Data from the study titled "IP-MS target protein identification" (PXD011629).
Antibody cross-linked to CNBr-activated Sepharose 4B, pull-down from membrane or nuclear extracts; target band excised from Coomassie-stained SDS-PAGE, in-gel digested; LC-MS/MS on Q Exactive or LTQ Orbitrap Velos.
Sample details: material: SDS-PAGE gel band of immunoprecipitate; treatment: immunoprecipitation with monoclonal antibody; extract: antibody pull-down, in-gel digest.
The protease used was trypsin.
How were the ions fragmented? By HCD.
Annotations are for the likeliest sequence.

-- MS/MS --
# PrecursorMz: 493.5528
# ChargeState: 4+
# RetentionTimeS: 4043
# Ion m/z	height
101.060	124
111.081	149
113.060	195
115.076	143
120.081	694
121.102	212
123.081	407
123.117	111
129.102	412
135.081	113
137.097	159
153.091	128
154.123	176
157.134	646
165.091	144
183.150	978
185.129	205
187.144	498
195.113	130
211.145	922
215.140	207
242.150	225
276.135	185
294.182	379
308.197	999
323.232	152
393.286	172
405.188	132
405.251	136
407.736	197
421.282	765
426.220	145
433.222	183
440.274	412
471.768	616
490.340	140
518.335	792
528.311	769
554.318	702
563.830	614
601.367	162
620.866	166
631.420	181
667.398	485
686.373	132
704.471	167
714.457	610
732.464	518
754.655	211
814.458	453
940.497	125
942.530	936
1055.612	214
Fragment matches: 440.27 -> y3 +HRK, 554.32 -> y4 +N, 667.40 -> y5 +L, 407.74 -> y6++ +F, 942.53 -> y8 +GA, 471.77 -> y8++, 1055.61 -> y9 +L, 528.31 -> y9++, 563.83 -> y10++ +A, 211.15 -> b2 +LP, 308.20 -> b3 +P, 421.28 -> b4 +L, 518.34 -> b5 +P, 631.42 -> b6 +L, 732.46 -> b7 +T, 129.10 -> y1-H2O, 714.46 -> b7-H2O, 183.15 -> a2, 393.29 -> a4, 490.34 -> a5, 704.47 -> a7, 157.13 -> int LA-CO, 185.13 -> int LA, 187.14 -> int LT-CO, 195.11 -> int PP, 215.14 -> int LT, 242.15 -> int ALG, 276.14 -> int GAF, 405.25 -> int PPLP, 120.08 -> immonium F
Best candidate: LPPLPLTLALGAFLNHRK 90%; else PLPLPLTLALGAFLNHRK 5%
Modified residues: none
Bond coverage: 13 of 17
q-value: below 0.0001
Source protein: Mitochondrial import receptor subunit TOM40 homolog (TOMM40, O96008)
Protein positions: 332-349
Observed mass: 1970.182 Da
Order not fixed by the main ion series: L1-P2, G11-A12, H16-K18